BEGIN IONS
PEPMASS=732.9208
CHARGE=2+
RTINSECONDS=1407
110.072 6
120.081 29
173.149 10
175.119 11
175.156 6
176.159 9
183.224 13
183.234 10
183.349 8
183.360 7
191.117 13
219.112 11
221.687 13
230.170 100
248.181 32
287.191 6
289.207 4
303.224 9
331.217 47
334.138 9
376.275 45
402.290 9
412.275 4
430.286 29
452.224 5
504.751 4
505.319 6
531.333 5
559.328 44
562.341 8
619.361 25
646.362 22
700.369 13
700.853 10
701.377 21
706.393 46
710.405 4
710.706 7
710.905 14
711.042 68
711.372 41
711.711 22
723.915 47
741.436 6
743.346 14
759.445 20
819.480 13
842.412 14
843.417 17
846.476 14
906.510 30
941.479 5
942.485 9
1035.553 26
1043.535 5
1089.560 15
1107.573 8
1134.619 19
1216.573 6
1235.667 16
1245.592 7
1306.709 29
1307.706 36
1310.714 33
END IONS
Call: (tmt)-TVESLSGGEK(tmt)
Posterior probability: 0.99
Mods: a TMT 6/10/11-plex tag on the N-terminus and a TMT 6/10/11-plex tag on K10
Elemental formula: C57[13C]8H111N13[15N]2O22
Error: +2.3 ppm
Bond coverage: 9 of 9
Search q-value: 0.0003
Ion assignments: 230.170 = tag ion, 303.224 = a1, 331.217 = b1, 376.275 = y1, 402.290 = a2, 412.275 = b2-18, 430.286 = b2, 505.319 = y2, 531.333 = a3, 559.328 = b3, 562.341 = y3, 619.361 = y4, 646.362 = b4, 706.393 = y5, 723.915 = precursor-18^2, 741.436 = b5-18, 759.445 = b5, 819.480 = y6, 846.476 = b6, 906.510 = y7, 1035.553 = y8, 1089.560 = b9, 1134.619 = y9

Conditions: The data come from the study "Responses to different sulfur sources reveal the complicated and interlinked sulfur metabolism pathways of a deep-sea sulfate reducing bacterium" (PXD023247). Origin (species): Oceanidesulfovibrio marinus. The sample: run type: fraction series; strain: CS1; material: cells. Protease for the digest: trypsin. Measured on Q Exactive Plus (HCD).